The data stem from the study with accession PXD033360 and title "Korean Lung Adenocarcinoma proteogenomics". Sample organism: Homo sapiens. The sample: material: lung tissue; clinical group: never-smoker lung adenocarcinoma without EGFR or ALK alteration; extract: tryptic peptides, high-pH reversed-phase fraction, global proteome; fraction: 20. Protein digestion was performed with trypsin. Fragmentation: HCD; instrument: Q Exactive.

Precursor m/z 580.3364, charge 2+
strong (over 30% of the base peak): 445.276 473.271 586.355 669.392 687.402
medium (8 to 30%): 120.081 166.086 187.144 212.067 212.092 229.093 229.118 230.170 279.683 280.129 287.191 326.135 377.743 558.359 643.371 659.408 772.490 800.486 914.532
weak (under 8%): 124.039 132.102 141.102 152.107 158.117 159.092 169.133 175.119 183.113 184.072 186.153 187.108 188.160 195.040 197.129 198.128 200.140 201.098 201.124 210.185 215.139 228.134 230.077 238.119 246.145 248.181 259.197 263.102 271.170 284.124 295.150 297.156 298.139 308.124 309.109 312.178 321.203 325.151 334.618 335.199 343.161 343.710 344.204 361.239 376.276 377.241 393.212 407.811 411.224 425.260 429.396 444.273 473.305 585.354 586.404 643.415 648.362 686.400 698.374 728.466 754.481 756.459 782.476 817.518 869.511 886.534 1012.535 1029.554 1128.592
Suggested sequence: [TMT6plex]-GWLTINNI, near certain, 99%
Precursor error: -1.5 ppm
Observed mass: 1158.658 Da
Stretches of unproven order: none
Explained peaks:
- y(1) +I, 132.10
- y(2) +N, 246.15
- b(1) +[TMT6plex]-G, 287.19
- b(2) +W, 473.27
- b(3) +L, 586.36
- b(4) +T, 687.40
- b(5) +I, 800.49
- b(6) +N, 914.53
- y(2)-H2O, 228.13
- y(2)-NH3, 229.12
- y(3)-NH3, 343.16
- b(4)-H2O, 669.39
- b(5)-H2O, 782.48
- a(1), 259.20
- a(2), 445.28
- a(3), 558.36
- a(4), 659.41
- a(5), 772.49
- a(6), 886.53
- internal-LT-CO, 187.14
- internal-LT-H2O, 197.13
- internal-NN-CO, 201.10
- internal-LT, 215.14
- internal-NN, 229.09
- imm. W, 159.09
- intact tag, 230.17